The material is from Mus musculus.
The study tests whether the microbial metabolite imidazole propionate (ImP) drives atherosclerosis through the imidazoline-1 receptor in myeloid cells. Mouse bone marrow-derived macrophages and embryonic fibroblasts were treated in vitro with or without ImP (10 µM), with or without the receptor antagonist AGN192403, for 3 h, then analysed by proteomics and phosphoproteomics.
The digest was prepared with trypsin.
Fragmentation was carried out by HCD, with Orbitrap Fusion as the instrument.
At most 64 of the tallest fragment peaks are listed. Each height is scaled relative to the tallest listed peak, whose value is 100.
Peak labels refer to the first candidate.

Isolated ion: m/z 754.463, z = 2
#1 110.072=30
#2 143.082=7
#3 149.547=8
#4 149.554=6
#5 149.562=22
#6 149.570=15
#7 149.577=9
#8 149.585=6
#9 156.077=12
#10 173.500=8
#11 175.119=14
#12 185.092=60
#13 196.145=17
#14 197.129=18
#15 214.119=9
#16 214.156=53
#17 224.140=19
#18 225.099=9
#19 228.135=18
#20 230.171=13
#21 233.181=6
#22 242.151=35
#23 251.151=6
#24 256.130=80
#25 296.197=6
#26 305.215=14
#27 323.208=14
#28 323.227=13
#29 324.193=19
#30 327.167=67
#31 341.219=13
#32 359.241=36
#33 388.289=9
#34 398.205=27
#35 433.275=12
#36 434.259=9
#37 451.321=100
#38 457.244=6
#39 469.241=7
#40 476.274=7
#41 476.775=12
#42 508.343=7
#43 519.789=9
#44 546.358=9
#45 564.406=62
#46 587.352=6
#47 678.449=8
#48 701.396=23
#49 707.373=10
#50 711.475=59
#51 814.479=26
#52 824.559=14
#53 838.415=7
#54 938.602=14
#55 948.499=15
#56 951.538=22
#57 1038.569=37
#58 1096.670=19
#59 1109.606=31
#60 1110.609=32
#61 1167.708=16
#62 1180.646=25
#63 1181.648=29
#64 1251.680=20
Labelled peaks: 214.156 = a2; 224.140 = b2-H2O; 228.135 = VAG internal; 242.151 = b2; 305.215 = tag ion; 323.208 = b3-H2O; 324.193 = b3-NH3; 341.219 = b3; 451.321 = y1; 564.406 = y2; 711.475 = y3; 824.559 = y4; 938.602 = y5; 1096.670 = y7; 1167.708 = y8
Candidate peptides:
  QIVAGTNLFIK[TMTpro] (almost certain)
PTMs: a TMTpro tag on K11; Elemental formula: C64[13C]7H119N15[15N]2O18; Backbone bonds with an ion: 8 of 10; Protein match: Cystatin-B (Cstb, Q62426); Protein positions: 46-56; Organism: Mus musculus; Neutral mass: 1506.911 Da; Order not shown by the fragments: Q1-I2, G5-T6